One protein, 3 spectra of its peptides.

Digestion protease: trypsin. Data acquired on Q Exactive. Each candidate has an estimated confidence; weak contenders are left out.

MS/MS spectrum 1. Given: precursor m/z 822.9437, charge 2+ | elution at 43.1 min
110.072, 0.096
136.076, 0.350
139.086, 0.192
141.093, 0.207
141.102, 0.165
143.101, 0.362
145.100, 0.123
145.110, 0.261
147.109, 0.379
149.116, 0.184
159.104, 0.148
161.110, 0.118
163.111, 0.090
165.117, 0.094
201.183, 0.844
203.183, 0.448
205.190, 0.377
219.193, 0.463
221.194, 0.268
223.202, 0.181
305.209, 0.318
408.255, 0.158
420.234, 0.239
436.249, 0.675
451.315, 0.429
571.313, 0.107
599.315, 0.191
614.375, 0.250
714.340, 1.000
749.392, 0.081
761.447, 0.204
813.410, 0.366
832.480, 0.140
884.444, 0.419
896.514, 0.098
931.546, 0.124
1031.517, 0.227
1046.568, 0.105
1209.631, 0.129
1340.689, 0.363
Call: [iTRAQ8plex]-MYDVAFYK[iTRAQ8plex]
Chance of being right: 0.99
Next best: none close
Peak identities:
110.072, 0.096 n/a
136.076, 0.350 Y immonium
139.086, 0.192 n/a
141.093, 0.207 n/a
141.102, 0.165 n/a
143.101, 0.362 n/a
145.100, 0.123 n/a
145.110, 0.261 n/a
147.109, 0.379 n/a
149.116, 0.184 n/a
159.104, 0.148 n/a
161.110, 0.118 n/a
163.111, 0.090 n/a
165.117, 0.094 n/a
201.183, 0.844 n/a
203.183, 0.448 n/a
205.190, 0.377 n/a
219.193, 0.463 n/a
221.194, 0.268 n/a
223.202, 0.181 n/a
305.209, 0.318 whole tag
408.255, 0.158 a1
420.234, 0.239 n/a
436.249, 0.675 b1
451.315, 0.429 y1
571.313, 0.107 a2
599.315, 0.191 b2
614.375, 0.250 y2
714.340, 1.000 b3
749.392, 0.081 n/a
761.447, 0.204 y3
813.410, 0.366 b4
832.480, 0.140 y4
884.444, 0.419 b5
896.514, 0.098 n/a
931.546, 0.124 y5
1031.517, 0.227 b6
1046.568, 0.105 y6
1209.631, 0.129 y7
1340.689, 0.363 n/a

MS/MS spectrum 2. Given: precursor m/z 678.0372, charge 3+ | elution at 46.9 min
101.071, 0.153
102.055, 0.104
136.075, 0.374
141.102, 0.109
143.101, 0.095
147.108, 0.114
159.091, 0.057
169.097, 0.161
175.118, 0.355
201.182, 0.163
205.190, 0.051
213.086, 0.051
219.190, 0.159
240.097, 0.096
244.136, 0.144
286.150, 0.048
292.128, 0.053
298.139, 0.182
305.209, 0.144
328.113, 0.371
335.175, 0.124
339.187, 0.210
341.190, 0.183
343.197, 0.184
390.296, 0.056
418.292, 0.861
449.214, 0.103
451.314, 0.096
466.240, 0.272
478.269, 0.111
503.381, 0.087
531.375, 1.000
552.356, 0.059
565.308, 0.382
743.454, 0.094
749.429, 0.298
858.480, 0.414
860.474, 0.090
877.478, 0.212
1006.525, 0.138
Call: [iTRAQ8plex]-LIPDDPAEQALVYQR
Chance of being right: 0.99
Next best: none close
Peak identities:
101.071, 0.153 Q immonium
102.055, 0.104 E immonium
136.075, 0.374 Y immonium
141.102, 0.109 PA-28 internal
143.101, 0.095 n/a
147.108, 0.114 n/a
159.091, 0.057 n/a
169.097, 0.161 PA internal
175.118, 0.355 y1
201.182, 0.163 n/a
205.190, 0.051 n/a
213.086, 0.051 PD internal
219.190, 0.159 n/a
240.097, 0.096 n/a
244.136, 0.144 n/a
286.150, 0.048 y2-17
292.128, 0.053 YQ internal
298.139, 0.182 PAE internal
305.209, 0.144 whole tag
328.113, 0.371 PDD internal
335.175, 0.124 n/a
339.187, 0.210 n/a
341.190, 0.183 n/a
343.197, 0.184 n/a
390.296, 0.056 a1
418.292, 0.861 b1
449.214, 0.103 y3-17
451.314, 0.096 n/a
466.240, 0.272 y3
478.269, 0.111 n/a
503.381, 0.087 a2
531.375, 1.000 b2
552.356, 0.059 n/a
565.308, 0.382 y4
743.454, 0.094 b4
749.429, 0.298 y6
858.480, 0.414 b5
860.474, 0.090 y7-17
877.478, 0.212 y7
1006.525, 0.138 y8

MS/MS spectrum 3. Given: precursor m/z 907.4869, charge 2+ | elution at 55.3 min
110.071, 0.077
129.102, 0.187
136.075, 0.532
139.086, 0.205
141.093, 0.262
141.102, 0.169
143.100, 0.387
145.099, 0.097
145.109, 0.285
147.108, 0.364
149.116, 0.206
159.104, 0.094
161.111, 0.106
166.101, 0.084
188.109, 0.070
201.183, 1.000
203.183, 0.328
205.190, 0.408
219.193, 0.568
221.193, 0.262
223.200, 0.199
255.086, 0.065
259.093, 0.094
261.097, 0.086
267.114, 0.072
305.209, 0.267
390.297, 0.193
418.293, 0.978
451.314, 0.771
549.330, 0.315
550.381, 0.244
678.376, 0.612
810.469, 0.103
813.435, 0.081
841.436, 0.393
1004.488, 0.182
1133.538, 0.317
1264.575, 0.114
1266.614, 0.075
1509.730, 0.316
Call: [iTRAQ8plex]-LMEYYEMVK[iTRAQ8plex]
Chance of being right: 0.99
Next best: none close
Peak identities:
110.071, 0.077 n/a
129.102, 0.187 n/a
136.075, 0.532 Y immonium
139.086, 0.205 n/a
141.093, 0.262 n/a
141.102, 0.169 n/a
143.100, 0.387 n/a
145.099, 0.097 n/a
145.109, 0.285 n/a
147.108, 0.364 n/a
149.116, 0.206 n/a
159.104, 0.094 n/a
161.111, 0.106 n/a
166.101, 0.084 n/a
188.109, 0.070 n/a
201.183, 1.000 n/a
203.183, 0.328 n/a
205.190, 0.408 n/a
219.193, 0.568 n/a
221.193, 0.262 n/a
223.200, 0.199 n/a
255.086, 0.065 n/a
259.093, 0.094 n/a
261.097, 0.086 n/a
267.114, 0.072 n/a
305.209, 0.267 whole tag
390.297, 0.193 a1
418.293, 0.978 b1
451.314, 0.771 y1
549.330, 0.315 b2
550.381, 0.244 y2
678.376, 0.612 b3
810.469, 0.103 y4
813.435, 0.081 a4
841.436, 0.393 b4
1004.488, 0.182 b5
1133.538, 0.317 b6
1264.575, 0.114 b7
1266.614, 0.075 n/a
1509.730, 0.316 n/a

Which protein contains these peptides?
Glutathione S-transferase (A7XZW3).

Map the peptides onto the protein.
LIPDDPAEQALVYQR (88-102), MYDVAFYK (113-120), LMEYYEMVK (192-200).

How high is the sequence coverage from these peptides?
covered=32; length=226 residues; coverage=14%